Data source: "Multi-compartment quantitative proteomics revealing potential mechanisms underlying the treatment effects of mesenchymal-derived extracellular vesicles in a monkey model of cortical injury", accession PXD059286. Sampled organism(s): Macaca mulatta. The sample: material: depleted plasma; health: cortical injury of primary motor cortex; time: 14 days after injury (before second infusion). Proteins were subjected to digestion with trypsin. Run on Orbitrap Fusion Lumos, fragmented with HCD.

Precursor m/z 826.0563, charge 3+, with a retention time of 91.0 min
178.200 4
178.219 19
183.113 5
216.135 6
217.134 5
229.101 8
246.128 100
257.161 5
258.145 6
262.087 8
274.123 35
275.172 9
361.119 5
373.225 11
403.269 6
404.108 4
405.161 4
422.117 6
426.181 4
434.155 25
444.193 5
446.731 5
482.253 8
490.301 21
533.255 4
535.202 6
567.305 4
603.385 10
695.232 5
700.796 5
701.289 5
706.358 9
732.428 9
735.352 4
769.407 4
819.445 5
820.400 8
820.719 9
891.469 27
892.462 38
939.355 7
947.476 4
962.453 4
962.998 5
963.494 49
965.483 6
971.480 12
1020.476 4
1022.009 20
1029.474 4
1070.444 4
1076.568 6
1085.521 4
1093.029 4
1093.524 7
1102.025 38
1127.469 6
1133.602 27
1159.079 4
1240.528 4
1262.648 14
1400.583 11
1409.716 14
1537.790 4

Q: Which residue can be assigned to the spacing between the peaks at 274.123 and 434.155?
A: The peaks are 160.032 apart, matching cysteine (C) with carbamidomethylation with residue mass 160.031.

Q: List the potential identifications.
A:
#1 C[Carbamidomethyl]LC[Carbamidomethyl]TC[Carbamidomethyl]PFKFEGIAC[Carbamidomethyl]EISKQK, 0.99

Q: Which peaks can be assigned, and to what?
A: [(246.128, "a2"), (963.494, "y8"), (1102.025, "y18^2"), (892.462, "y7"), (274.123, "b2"), (891.469, "y15^2"), (1133.602, "y10"), (434.155, "b3"), (490.301, "y4"), (1022.009, "y17^2"), (1409.716, "y12"), (1262.648, "y11"), (971.480, "y16^2"), (373.225, "internal PFK"), (1400.583, "b11"), (603.385, "y5"), (706.358, "internal PFKFEG"), (732.428, "y6"), (275.172, "y2"), (482.253, "y8^2"), (262.087, "internal C[Carbamidomethyl]T"), (1093.524, "y18-H2O^2 M+1"), (939.355, "b7"), (403.269, "y3"), (216.135, "internal SK"), (258.145, "y2-NH3"), (422.117, "internal C[Carbamidomethyl]TC[Carbamidomethyl]"), (535.202, "b4"), (695.232, "b5"), (446.731, "y7^2"), (361.119, "internal AC[Carbamidomethyl]E"), (700.796, "b11^2"), (257.161, "y2-H2O"), (567.305, "y10^2"), (404.108, "internal C[Carbamidomethyl]TC[Carbamidomethyl]-H2O"), (769.407, "y13^2"), (405.161, "internal C[Carbamidomethyl]PF"), (533.255, "internal C[Carbamidomethyl]PFK"), (1093.029, "y18-H2O^2")]

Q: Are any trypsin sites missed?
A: The number of missed sites is 2: after K8 and K18.